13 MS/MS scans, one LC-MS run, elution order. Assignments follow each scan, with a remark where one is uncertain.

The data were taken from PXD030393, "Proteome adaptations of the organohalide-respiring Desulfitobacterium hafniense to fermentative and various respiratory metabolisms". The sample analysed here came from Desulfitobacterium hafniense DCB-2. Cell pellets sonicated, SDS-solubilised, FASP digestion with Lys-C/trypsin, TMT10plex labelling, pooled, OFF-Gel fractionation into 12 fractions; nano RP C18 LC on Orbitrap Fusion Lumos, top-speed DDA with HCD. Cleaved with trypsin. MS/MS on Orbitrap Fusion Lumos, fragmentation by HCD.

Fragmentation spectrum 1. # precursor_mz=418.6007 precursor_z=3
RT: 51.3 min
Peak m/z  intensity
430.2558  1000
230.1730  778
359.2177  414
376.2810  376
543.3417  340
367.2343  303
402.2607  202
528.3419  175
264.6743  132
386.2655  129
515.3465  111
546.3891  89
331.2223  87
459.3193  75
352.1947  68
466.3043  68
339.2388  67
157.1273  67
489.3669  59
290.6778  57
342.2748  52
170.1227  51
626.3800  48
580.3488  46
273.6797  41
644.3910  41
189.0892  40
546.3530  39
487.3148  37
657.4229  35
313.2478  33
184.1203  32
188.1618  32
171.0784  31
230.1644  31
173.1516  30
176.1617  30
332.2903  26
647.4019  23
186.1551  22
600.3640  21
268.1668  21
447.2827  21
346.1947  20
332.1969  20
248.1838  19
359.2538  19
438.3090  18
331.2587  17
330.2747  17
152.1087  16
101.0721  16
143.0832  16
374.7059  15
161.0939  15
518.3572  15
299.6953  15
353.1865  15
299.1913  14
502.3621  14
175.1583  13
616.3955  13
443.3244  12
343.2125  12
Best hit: (+229.16)-HVNQGLK(+229.16)
Est. probability: 0.98
Runners-up: none
Mods: a TMT 6/10/11-plex tag on the N-terminus and a TMT 6/10/11-plex tag on K7; Chemical formula: C50[13C]8H98N14[15N]2O14; Calculated monoisotopic mass: 1252.7658 Da; Measured neutral mass: 1252.780 Da; Residues the ladder does not order: none
Annotation:
* 101.0721 = imm Q
* 184.1203 = b1++
* 230.1730 = cleaved tag
* 290.6778 = b3++
* 339.2388 = a1
* 346.1947 = b4-NH3++
* 359.2538 = y1-NH3
* 367.2343 = b1
* 374.7059 = b5-NH3++
* 376.2810 = y1
* 438.3090 = a2
* 466.3043 = b2
* 489.3669 = y2
* 546.3891 = y3
* 580.3488 = b3
* 657.4229 = y4-NH3

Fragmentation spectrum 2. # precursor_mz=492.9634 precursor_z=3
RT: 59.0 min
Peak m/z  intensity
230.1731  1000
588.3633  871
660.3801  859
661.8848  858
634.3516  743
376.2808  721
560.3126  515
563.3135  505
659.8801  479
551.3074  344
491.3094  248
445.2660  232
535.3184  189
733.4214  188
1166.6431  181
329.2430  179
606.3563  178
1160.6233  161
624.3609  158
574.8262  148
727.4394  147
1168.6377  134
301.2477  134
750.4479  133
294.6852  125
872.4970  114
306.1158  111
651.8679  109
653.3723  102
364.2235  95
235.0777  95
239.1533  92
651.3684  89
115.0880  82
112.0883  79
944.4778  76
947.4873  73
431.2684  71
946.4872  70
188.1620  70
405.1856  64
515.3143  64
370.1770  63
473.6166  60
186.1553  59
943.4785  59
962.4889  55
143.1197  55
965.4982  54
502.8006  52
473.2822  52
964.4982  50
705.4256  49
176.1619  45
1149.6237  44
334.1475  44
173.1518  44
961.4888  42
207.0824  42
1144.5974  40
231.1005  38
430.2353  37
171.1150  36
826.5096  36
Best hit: (+229.16)-VM(+31.99)AAVRPDK(+229.16)
Est. probability: 0.90
Runners-up: none
Mods: a TMT 6/10/11-plex tag on the N-terminus, dioxidation on M2 and a TMT 6/10/11-plex tag on K9; Chemical formula: C58[13C]8H115N15[15N]2O18S; Calculated monoisotopic mass: 1475.8536 Da; Measured neutral mass: 1475.868 Da; Residues the ladder does not order: M2-A3
Annotation:
* 112.0883 = imm R-NH3
* 143.1197 = internal AV-CO
* 171.1150 = internal AV
* 207.0824 = internal M(+31.99)A-CO
* 230.1731 = cleaved tag
* 235.0777 = internal M(+31.99)A
* 294.6852 = y3++
* 301.2477 = a1
* 306.1158 = internal M(+31.99)AA
* 329.2430 = b1
* 364.2235 = y4-NH3++
* 376.2808 = y1
* 405.1856 = internal M(+31.99)AAV
* 445.2660 = b6++
* 491.3094 = y2
* 535.3184 = a3
* 551.3074 = b8++
* 563.3135 = b3
* 574.8262 = y8++
* 588.3633 = y3
* 606.3563 = a4
* 634.3516 = b4
* 705.4256 = a5
* 727.4394 = y4-NH3
* 733.4214 = b5
* 826.5096 = y5-NH3
* 872.4970 = b6-NH3

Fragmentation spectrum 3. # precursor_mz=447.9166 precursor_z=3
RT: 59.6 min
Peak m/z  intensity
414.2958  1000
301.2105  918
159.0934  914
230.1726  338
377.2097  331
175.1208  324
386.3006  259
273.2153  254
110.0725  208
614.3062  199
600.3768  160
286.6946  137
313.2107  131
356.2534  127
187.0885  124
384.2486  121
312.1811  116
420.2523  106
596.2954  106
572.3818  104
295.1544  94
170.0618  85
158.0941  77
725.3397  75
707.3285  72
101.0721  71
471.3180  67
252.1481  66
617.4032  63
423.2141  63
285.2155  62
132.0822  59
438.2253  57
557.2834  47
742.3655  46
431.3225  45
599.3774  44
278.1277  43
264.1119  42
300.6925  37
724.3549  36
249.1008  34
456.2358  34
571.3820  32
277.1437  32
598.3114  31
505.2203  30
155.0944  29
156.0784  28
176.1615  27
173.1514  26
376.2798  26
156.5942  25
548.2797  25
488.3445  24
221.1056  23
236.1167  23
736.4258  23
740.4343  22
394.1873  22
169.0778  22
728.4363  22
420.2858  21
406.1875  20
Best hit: none found
Measured neutral mass: 1340.728 Da

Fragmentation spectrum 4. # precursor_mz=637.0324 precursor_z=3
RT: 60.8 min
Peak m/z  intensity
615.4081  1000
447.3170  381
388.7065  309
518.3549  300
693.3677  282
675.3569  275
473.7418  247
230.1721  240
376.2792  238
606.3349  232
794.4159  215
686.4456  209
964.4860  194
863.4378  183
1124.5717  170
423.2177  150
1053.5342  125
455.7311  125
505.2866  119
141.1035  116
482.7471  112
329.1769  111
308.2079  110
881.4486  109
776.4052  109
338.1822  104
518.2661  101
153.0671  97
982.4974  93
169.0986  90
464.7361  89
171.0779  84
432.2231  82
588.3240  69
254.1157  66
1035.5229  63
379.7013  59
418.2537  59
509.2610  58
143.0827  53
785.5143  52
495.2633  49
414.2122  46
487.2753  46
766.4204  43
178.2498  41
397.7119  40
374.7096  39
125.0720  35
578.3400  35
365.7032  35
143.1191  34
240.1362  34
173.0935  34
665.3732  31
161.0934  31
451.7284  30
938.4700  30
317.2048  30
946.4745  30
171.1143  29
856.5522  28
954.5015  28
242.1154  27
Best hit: (+229.16)-STSTSTSTAAVAPAAK(+229.16)
Est. probability: 0.99
Runners-up: none
Mods: a TMT 6/10/11-plex tag on the N-terminus and a TMT 6/10/11-plex tag on K16; Chemical formula: C75[13C]8H143N19[15N]2O29; Calculated monoisotopic mass: 1908.0570 Da; Measured neutral mass: 1908.075 Da; Residues the ladder does not order: none
Annotation:
* 141.1035 = internal AP-CO
* 143.0827 = internal AA
* 143.1191 = internal AV-CO
* 169.0986 = internal AP
* 171.1143 = internal AV
* 173.0935 = internal TA
* 230.1721 = cleaved tag
* 240.1362 = internal APA
* 308.2079 = y4++
* 317.2048 = b1
* 376.2792 = y1
* 418.2537 = b2
* 447.3170 = y2
* 487.2753 = b3-H2O
* 505.2866 = b3
* 518.3549 = y3
* 578.3400 = a4
* 588.3240 = b4-H2O
* 606.3349 = b4
* 615.4081 = y4
* 665.3732 = a5
* 675.3569 = b5-H2O
* 686.4456 = y5
* 693.3677 = b5
* 766.4204 = a6
* 776.4052 = b6-H2O
* 785.5143 = y6
* 794.4159 = b6
* 856.5522 = y7
* 863.4378 = b7-H2O
* 881.4486 = b7
* 954.5015 = a8
* 964.4860 = b8-H2O
* 982.4974 = b8
* 1035.5229 = b9-H2O
* 1053.5342 = b9
* 1124.5717 = b10

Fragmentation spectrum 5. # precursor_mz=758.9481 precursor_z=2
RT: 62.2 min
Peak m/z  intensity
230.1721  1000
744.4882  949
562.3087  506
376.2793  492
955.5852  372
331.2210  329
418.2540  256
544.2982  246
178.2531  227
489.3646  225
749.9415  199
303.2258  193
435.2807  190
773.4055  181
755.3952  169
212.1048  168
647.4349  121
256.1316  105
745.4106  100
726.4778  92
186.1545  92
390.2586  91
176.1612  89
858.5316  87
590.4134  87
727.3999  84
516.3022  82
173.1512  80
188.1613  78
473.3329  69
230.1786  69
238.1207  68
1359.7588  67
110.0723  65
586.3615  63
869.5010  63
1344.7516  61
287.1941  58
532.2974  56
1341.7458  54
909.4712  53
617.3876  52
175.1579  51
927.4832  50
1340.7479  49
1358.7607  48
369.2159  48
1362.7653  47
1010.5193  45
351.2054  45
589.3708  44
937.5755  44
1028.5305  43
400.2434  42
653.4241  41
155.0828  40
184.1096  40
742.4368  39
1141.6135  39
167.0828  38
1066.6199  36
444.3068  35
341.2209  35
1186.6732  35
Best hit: unknown
Measured neutral mass: 1515.882 Da

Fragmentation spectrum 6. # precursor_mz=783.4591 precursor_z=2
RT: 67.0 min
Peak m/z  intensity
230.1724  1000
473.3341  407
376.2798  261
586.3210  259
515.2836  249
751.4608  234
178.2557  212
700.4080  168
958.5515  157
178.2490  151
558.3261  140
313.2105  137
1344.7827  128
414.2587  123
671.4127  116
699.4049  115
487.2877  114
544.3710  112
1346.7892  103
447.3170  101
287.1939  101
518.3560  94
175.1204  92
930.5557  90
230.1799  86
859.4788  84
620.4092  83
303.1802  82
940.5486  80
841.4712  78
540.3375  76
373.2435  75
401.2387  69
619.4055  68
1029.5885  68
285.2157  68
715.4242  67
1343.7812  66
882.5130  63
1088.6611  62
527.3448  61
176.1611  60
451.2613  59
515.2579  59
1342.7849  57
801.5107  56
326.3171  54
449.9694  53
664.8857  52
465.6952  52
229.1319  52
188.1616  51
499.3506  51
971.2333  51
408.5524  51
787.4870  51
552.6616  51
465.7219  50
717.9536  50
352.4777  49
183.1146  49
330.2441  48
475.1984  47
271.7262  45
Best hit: (+229.16)-GNNAIM(+15.99)VTAAK(+229.16) isolated at M+2
Est. probability: 0.99
Runners-up: none
Mods: a TMT 6/10/11-plex tag on the N-terminus, oxidation on M6 and a TMT 6/10/11-plex tag on K11; Chemical formula: C61[13C]8H120N16[15N]2O20S; Calculated monoisotopic mass: 1562.8856 Da; Measured neutral mass: 1564.904 Da (M+2 peak); Residues the ladder does not order: M6-V7
Annotation:
* 230.1724 = cleaved tag
* 287.1939 = b1
* 373.2435 = a2
* 376.2798 = y1
* 401.2387 = b2
* 447.3170 = y2
* 487.2877 = a3
* 515.2836 = b3
* 518.3560 = y3
* 558.3261 = a4
* 586.3210 = b4
* 619.4055 = y4
* 620.4092 = y4 iso1
* 671.4127 = a5
* 699.4049 = b5
* 700.4080 = b5 iso1
* 801.5107 = y6-CH4SO

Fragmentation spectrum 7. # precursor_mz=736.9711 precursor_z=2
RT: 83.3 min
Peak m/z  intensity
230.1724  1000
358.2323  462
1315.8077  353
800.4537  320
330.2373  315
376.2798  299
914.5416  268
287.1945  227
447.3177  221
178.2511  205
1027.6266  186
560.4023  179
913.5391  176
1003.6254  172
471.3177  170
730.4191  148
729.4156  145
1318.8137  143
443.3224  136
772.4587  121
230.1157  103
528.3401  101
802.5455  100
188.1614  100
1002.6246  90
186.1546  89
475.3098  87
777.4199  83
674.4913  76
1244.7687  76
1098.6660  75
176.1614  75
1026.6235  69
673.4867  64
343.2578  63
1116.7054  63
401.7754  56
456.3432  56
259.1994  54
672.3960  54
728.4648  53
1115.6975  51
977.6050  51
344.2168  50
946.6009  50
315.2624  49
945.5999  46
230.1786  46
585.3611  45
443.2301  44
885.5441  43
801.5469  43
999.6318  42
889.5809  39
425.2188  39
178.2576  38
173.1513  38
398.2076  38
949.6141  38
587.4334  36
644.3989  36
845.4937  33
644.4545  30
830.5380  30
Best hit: (+229.16)-GAIGGSGALLAK(+229.16)
Est. probability: 0.99
Runners-up: none
Mods: a TMT 6/10/11-plex tag on the N-terminus and a TMT 6/10/11-plex tag on K12; Chemical formula: C60[13C]8H119N15[15N]2O18; Calculated monoisotopic mass: 1471.9128 Da; Measured neutral mass: 1471.928 Da; Residues the ladder does not order: none
Annotation:
* 230.1724 = cleaved tag
* 259.1994 = a1
* 287.1945 = b1
* 330.2373 = a2
* 358.2323 = b2
* 376.2798 = y1
* 443.3224 = a3
* 447.3177 = y2
* 471.3177 = b3
* 528.3401 = b4
* 560.4023 = y3
* 585.3611 = b5
* 644.3989 = a6
* 672.3960 = b6
* 673.4867 = y4
* 729.4156 = b7
* 772.4587 = a8
* 800.4537 = b8
* 801.5469 = y6
* 885.5441 = a9
* 913.5391 = b9
* 945.5999 = y8
* 946.6009 = y8 iso1
* 1002.6246 = y9
* 1026.6235 = b10

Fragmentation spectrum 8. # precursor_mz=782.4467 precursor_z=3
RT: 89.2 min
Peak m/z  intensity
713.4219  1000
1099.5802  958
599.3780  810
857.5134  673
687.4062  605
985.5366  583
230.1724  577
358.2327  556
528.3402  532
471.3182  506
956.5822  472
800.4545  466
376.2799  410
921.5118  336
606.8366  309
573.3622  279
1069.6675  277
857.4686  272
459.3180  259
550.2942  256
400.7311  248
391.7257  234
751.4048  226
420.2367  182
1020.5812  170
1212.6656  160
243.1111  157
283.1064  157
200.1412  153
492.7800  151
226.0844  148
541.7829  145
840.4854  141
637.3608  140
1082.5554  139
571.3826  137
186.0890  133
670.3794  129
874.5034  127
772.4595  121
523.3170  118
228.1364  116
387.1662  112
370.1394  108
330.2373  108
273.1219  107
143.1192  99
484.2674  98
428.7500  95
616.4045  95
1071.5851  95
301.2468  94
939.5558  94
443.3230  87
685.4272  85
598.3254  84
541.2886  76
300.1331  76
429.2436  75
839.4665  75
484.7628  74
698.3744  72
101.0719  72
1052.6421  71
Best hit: (+229.16)-QIGANSGQNILVGINNM(+15.99)K(+229.16)
Est. probability: 0.99
Runners-up: none
Mods: a TMT 6/10/11-plex tag on the N-terminus, oxidation on M17 and a TMT 6/10/11-plex tag on K18; Chemical formula: C94[13C]8H175N27[15N]2O31S; Calculated monoisotopic mass: 2344.2939 Da; Measured neutral mass: 2344.318 Da; Residues the ladder does not order: G13-I14
Annotation:
* 101.0719 = imm Q
* 186.0890 = internal AN
* 200.1412 = internal NI-CO
* 228.1364 = internal NI
* 230.1724 = cleaved tag
* 243.1111 = internal QN
* 273.1219 = internal ANS
* 300.1331 = internal GQN
* 330.2373 = a1
* 358.2327 = b1
* 376.2799 = y1
* 387.1662 = internal NSGQ
* 443.3230 = a2
* 459.3180 = y2-CH4SO
* 471.3182 = b2
* 523.3170 = y2
* 528.3402 = b3
* 571.3826 = a4
* 573.3622 = y3-CH4SO
* 599.3780 = b4
* 637.3608 = y3
* 685.4272 = a5
* 687.4062 = y4-CH4SO
* 713.4219 = b5
* 751.4048 = y4
* 772.4595 = a6
* 800.4545 = b6
* 839.4665 = b7-H2O
* 857.4686 = b7
* 857.5134 = y6-CH4SO
* 921.5118 = y6
* 956.5822 = y7-CH4SO
* 985.5366 = b8
* 1020.5812 = y7
* 1069.6675 = y8-CH4SO
* 1071.5851 = a9
* 1082.5554 = b9-NH3
* 1099.5802 = b9
* 1212.6656 = b10

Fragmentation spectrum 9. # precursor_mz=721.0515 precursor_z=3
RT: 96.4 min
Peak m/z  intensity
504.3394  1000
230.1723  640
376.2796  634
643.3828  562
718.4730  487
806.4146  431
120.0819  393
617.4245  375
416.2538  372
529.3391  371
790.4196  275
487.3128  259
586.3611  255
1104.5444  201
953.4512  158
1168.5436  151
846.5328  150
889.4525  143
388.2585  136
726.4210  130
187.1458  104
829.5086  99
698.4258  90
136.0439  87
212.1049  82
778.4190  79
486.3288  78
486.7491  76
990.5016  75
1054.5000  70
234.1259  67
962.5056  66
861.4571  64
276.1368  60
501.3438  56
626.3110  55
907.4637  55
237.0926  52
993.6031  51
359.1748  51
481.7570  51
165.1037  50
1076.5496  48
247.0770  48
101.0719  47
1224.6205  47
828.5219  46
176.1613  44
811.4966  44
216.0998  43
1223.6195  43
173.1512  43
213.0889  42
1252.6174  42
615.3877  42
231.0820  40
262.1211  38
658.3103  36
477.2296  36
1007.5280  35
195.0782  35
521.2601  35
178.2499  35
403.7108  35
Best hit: (+229.16)-WLGGM(+31.99)M(+15.99)TNFQTIQK(+229.16)
Est. probability: 0.90
Runners-up: none
Mods: a TMT 6/10/11-plex tag on the N-terminus, dioxidation on M5, oxidation on M6 and a TMT 6/10/11-plex tag on K14; Chemical formula: C90[13C]8H155N21[15N]2O27S2; Calculated monoisotopic mass: 2160.1113 Da; Measured neutral mass: 2160.133 Da; Residues the ladder does not order: none
Annotation:
* 101.0719 = imm Q
* 120.0819 = imm F
* 216.0998 = internal TN
* 230.1723 = cleaved tag
* 234.1259 = internal NF-CO
* 262.1211 = internal NF
* 276.1368 = internal FQ
* 376.2796 = y1
* 388.2585 = a1
* 416.2538 = b1
* 486.3288 = y2-H2O
* 487.3128 = y2-NH3
* 501.3438 = a2
* 504.3394 = y2
* 529.3391 = b2
* 586.3611 = b3
* 615.3877 = a4
* 617.4245 = y3
* 643.3828 = b4
* 718.4730 = y4
* 778.4190 = a5
* 806.4146 = b5
* 828.5219 = y5-H2O
* 829.5086 = y5-NH3
* 846.5328 = y5
* 889.4525 = b6-CH4SO
* 953.4512 = b6
* 990.5016 = b7-CH4SO
* 993.6031 = y6
* 1054.5000 = b7
* 1104.5444 = b8-CH4SO
* 1168.5436 = b8

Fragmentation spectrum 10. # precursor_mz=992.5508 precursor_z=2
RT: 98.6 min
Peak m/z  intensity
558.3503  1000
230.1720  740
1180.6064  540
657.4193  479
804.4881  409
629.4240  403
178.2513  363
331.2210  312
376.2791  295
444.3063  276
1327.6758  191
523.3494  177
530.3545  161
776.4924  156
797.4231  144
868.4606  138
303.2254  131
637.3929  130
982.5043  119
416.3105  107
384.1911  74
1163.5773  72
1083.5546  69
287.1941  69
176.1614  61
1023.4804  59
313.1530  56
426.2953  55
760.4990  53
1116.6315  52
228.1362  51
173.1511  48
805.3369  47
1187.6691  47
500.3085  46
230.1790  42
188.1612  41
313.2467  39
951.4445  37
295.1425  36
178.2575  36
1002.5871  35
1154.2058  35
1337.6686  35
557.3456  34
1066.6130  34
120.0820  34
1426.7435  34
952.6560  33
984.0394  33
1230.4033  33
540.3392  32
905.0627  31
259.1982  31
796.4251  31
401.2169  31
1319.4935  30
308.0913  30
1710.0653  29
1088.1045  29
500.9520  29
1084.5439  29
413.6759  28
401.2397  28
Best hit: (+229.16)-TLNVFPTNAC(+57.02)NFK(+229.16)
Est. probability: 0.99
Runners-up: none
Mods: a TMT 6/10/11-plex tag on the N-terminus, carbamidomethylation on C10 and a TMT 6/10/11-plex tag on K13; Chemical formula: C84[13C]8H144N20[15N]2O24S; Calculated monoisotopic mass: 1983.0654 Da; Measured neutral mass: 1983.087 Da; Residues the ladder does not order: none
Annotation:
* 120.0820 = imm F
* 228.1362 = internal LN
* 230.1720 = cleaved tag
* 295.1425 = internal PTN-H2O
* 303.2254 = a1
* 313.1530 = internal PTN
* 331.2210 = b1
* 376.2791 = y1
* 384.1911 = internal PTNA
* 416.3105 = a2
* 426.2953 = b2-H2O
* 444.3063 = b2
* 523.3494 = y2
* 530.3545 = a3
* 540.3392 = b3-H2O
* 558.3503 = b3
* 629.4240 = a4
* 637.3929 = y3
* 657.4193 = b4
* 776.4924 = a5
* 797.4231 = y4
* 804.4881 = b5
* 868.4606 = y5
* 982.5043 = y6
* 984.0394 = precursor-NH3++
* 1002.5871 = b7
* 1083.5546 = y7
* 1116.6315 = b8
* 1163.5773 = y8-NH3
* 1180.6064 = y8
* 1187.6691 = b9
* 1327.6758 = y9
* 1426.7435 = y10

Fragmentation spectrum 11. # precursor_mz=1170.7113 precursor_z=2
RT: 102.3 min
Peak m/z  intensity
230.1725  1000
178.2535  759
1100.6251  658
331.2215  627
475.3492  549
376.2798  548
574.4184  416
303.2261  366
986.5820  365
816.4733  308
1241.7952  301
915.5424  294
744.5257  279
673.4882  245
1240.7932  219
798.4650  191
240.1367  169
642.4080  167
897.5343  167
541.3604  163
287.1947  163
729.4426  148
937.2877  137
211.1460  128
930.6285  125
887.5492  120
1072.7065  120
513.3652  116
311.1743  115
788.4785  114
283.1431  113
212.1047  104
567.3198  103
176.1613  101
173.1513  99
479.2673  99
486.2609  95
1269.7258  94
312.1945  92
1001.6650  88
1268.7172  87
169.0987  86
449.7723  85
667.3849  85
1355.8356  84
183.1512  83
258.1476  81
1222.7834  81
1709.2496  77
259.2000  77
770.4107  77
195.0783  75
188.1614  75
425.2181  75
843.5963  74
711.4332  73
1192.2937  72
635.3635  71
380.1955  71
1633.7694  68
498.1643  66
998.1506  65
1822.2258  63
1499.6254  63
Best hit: (+229.16)-TPLTSSVANPAAASVAVVVK(+229.16)
Est. probability: 0.99
Runners-up: none
Mods: a TMT 6/10/11-plex tag on the N-terminus and a TMT 6/10/11-plex tag on K20; Chemical formula: C99[13C]8H184N24[15N]2O31; Calculated monoisotopic mass: 2339.3830 Da; Measured neutral mass: 2339.408 Da; Residues the ladder does not order: P2-L3, P10-A11
Annotation:
* 169.0987 = internal PA
* 183.1512 = internal PL-CO
* 211.1460 = internal PL
* 212.1047 = internal NP
* 230.1725 = cleaved tag
* 240.1367 = internal PAA
* 258.1476 = internal SVA
* 283.1431 = internal ANP
* 303.2261 = a1
* 311.1743 = internal PAAA
* 312.1945 = internal PLT
* 331.2215 = b1
* 376.2798 = y1
* 475.3492 = y2
* 486.2609 = internal PLTSS
* 513.3652 = a3
* 541.3604 = b3
* 574.4184 = y3
* 642.4080 = b4
* 673.4882 = y4
* 711.4332 = b5-H2O
* 729.4426 = b5
* 744.5257 = y5
* 788.4785 = a6
* 798.4650 = b6-H2O
* 816.4733 = b6
* 843.5963 = y6
* 887.5492 = a7
* 897.5343 = b7-H2O
* 915.5424 = b7
* 930.6285 = y7
* 986.5820 = b8
* 1001.6650 = y8
* 1072.7065 = y9
* 1100.6251 = b9
* 1222.7834 = y11-H2O
* 1240.7932 = y11
* 1241.7952 = y11 iso1
* 1268.7172 = b11
* 1269.7258 = b11 iso1

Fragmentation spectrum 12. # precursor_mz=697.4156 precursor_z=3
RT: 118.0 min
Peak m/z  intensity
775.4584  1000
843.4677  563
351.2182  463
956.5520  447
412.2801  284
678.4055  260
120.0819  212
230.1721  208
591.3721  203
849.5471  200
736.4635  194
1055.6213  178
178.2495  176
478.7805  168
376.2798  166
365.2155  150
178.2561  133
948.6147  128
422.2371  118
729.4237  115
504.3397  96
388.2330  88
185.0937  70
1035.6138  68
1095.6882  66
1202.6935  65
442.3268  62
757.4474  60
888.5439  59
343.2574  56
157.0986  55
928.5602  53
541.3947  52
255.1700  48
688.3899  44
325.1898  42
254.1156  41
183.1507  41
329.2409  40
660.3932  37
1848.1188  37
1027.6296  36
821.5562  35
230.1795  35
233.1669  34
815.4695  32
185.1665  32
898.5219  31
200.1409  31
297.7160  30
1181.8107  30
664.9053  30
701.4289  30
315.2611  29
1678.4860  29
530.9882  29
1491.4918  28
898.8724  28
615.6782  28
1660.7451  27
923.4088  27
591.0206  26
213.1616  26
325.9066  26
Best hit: (+229.16)-LC(+57.02)P(+15.99)INLVFLPSSQK(+229.16)
Est. probability: 0.75
Runners-up: none
Measured neutral mass: 2089.225 Da
Annotation:
* 120.0819 = imm F
* 157.0986 = internal PS-CO
* 185.0937 = internal PS
* 185.1665 = internal LV-CO
* 213.1616 = internal LV
* 230.1721 = cleaved tag
* 315.2611 = a1
* 343.2574 = b1
* 376.2798 = y1
* 388.2330 = y5++
* 504.3397 = y2
* 591.3721 = y3
* 660.3932 = y4-H2O
* 678.4055 = y4
* 701.4289 = a4
* 729.4237 = b4
* 757.4474 = y5-H2O
* 775.4584 = y5
* 815.4695 = a5
* 843.4677 = b5
* 888.5439 = y6
* 928.5602 = a6
* 956.5520 = b6
* 1027.6296 = a7
* 1035.6138 = y7
* 1055.6213 = b7
* 1202.6935 = b8

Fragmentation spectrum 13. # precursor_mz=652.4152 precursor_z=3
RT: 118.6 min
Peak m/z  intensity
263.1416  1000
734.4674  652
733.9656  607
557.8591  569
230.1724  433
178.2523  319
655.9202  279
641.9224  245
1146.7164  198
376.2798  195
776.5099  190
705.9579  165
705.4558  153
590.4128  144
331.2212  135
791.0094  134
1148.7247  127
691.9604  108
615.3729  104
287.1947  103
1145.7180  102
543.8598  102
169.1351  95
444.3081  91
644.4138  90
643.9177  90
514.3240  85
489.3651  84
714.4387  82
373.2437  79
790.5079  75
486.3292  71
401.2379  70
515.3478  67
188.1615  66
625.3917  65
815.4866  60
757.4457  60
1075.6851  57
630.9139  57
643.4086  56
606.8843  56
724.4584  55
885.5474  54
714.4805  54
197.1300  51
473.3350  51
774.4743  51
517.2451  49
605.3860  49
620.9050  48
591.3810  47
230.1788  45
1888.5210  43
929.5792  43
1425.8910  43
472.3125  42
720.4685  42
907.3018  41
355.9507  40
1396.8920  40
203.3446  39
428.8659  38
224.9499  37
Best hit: (+229.16)-TLAQNK(+229.16)PVVGLLPF
Est. probability: 0.99
Runners-up: none
Mods: a TMT 6/10/11-plex tag on the N-terminus and a TMT 6/10/11-plex tag on K6; Chemical formula: C87[13C]8H157N19[15N]2O22; Calculated monoisotopic mass: 1954.2021 Da; Measured neutral mass: 1954.224 Da; Residues the ladder does not order: P7-V8, P13-F14
Annotation:
* 230.1724 = cleaved tag
* 263.1416 = y2
* 331.2212 = b1
* 444.3081 = b2
* 515.3478 = b3
* 557.8591 = b6++
* 591.3810 = y9-NH3++
* 625.3917 = b4-H2O
* 643.4086 = b4
* 655.9202 = b8++
* 705.4558 = b9++
* 705.9579 = b9++ iso1
* 733.9656 = b10++
* 734.4674 = b10++ iso1
* 757.4457 = b5
* 790.5079 = b11++
* 791.0094 = b11++ iso1